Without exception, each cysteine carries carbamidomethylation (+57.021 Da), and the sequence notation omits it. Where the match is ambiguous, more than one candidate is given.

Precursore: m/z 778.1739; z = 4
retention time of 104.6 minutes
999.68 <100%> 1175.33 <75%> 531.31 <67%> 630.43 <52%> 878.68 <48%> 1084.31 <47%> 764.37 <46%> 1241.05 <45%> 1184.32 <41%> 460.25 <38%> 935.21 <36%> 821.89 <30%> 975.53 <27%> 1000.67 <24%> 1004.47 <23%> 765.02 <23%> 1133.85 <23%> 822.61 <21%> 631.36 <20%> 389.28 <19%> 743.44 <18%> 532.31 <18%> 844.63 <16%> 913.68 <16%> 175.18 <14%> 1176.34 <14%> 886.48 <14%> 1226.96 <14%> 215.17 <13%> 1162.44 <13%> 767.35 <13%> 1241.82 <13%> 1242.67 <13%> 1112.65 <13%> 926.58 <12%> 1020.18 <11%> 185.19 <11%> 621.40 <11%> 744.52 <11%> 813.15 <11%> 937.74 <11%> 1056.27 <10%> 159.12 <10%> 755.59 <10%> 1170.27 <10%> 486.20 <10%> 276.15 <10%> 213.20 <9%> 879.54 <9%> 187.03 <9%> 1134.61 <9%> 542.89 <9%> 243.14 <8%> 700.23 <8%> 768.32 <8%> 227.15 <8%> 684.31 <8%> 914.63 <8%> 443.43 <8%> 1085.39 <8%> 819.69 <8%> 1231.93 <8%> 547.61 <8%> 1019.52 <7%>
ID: VSLGERDELIELLDSRPDEVTLVAALTR
Probability: 99%
PTMs: none; Share of listed intensity explained: 75%; Bonds covered: 21 of 27; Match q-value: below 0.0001; Neutral mass: 3108.666 Da
Peak assignments: 175.18 y1, 276.15 y2, 389.28 y3, 460.25 y4, 531.31 y5, 630.43 y6, 743.44 y7, 844.63 y8, 764.37 y14^2, 821.89 y15^2, 878.68 y16^2, 935.21 y17^2, 1056.27 y19^2, 937.74 y25^3, 975.53 y26^3, 1004.47 y27^3, 187.03 b2, 486.20 b5, 886.48 b8, 621.40 b11^2, 913.68 b16^2, 1019.52 b18^2, 1084.31 b19^2, 1133.85 b20^2, 1184.32 b21^2, 1241.05 b22^2, 443.43 y4-NH3, 813.15 y15-H2O^2, 1175.33 b21-H2O^2, 1231.93 b22-H2O^2, 159.12 a2, 999.68 y18^2 or b9, 1112.65 b10 or y20^2, 532.31 y5 isotope, 631.36 y6 isotope, 744.52 y7 isotope

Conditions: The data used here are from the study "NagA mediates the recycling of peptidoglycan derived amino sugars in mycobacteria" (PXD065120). The sample was obtained from Mycolicibacterium smegmatis. Recorded for this sample: material: whole cells; medium: Middlebrook 7H9; time: mid-exponential phase (OD600 0.8); genotype: nagA deletion mutant. Cleaved with trypsin. What were the spectra measured on? Orbitrap Fusion. MS2 resolution: low (0.5 m/z tolerance).